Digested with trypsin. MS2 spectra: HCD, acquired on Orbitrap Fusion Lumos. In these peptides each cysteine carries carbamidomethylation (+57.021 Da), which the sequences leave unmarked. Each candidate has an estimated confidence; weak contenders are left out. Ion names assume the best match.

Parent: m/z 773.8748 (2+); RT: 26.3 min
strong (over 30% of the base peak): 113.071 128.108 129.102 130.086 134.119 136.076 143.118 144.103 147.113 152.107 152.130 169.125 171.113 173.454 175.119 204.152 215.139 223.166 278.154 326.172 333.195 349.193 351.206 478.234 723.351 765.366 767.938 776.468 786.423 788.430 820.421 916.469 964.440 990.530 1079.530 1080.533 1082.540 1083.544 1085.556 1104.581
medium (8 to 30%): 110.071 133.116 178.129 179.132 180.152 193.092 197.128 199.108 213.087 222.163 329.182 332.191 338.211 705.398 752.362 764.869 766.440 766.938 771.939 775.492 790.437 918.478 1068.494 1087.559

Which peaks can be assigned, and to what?
mz,ion
147.113,y1
278.154,y2
349.193,y3
478.234,y4
705.398,y6
820.421,y7
990.530,y9
1104.581,y10
723.351,y13 2+
199.108,b2
129.102,y1-H2O
130.086,y1-NH3
171.113,a2
764.869,prec-H2O 2+
765.366,prec-NH3 2+

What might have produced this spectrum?
#1 TPDENGLDKVEAMK (99%)

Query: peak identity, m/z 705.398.
At m/z 705.398 the ion is y6, which denotes the last 6 residues (KVEAMK), charge 1+.

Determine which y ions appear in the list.
y1, y2, y3, y4, y6, y7, y9, y10 and y13.